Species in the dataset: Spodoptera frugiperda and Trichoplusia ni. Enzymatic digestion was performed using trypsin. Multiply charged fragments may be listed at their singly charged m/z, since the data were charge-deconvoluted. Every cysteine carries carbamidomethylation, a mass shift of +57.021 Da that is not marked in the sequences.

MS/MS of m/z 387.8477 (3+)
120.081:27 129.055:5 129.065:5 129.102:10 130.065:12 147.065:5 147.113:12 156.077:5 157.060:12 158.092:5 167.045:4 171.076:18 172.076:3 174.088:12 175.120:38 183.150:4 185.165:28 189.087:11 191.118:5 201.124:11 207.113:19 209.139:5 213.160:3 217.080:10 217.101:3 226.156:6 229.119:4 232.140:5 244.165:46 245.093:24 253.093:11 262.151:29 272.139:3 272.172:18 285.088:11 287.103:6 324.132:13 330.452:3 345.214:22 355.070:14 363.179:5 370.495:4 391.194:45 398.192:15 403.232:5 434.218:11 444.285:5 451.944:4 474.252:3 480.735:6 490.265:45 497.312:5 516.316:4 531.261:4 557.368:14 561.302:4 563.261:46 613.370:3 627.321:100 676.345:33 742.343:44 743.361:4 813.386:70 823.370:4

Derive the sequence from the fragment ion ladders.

The precursor appears at m/z 387.8477 with charge 3+; its neutral mass is 1160.521 Da.

Reading from the C-terminal end, the y series starts at water plus a proton (19.018):
y1 175.120: +156.102 = R
y2 262.151: +87.031 = S
y3 391.194: +129.043 = E
y4 490.265: +99.071 = V
y5 627.321: +137.056 = H
y6 742.343: +115.022 = D
y7 813.386: +71.043 = A
Intact peptide (MH+) less the final y ion: 348.14 = an unread stretch

Sequence with mass gaps: <348.14>ADHVESR.

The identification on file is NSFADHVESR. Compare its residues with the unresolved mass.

NSF accounts for the 348.14 gap (calc. 348.143).
Calculated mass 1160.521 Da; observed 1160.521 Da.

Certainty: 0.99
Ion assignments: y1 = 175.120, y2 = 262.151, y3 = 391.194, y4 = 490.265, y5 = 627.321, y6 = 742.343, y7 = 813.386, y8 2+ = 480.735, y1-NH3 = 158.092, y7-H2O 2+ = 398.192, a2 = 174.088, ES-CO internal = 189.087, VE-CO internal = 201.124, ES internal = 217.080, VE internal = 229.119, DH internal = 253.093, ADH internal = 324.132, immonium F = 120.081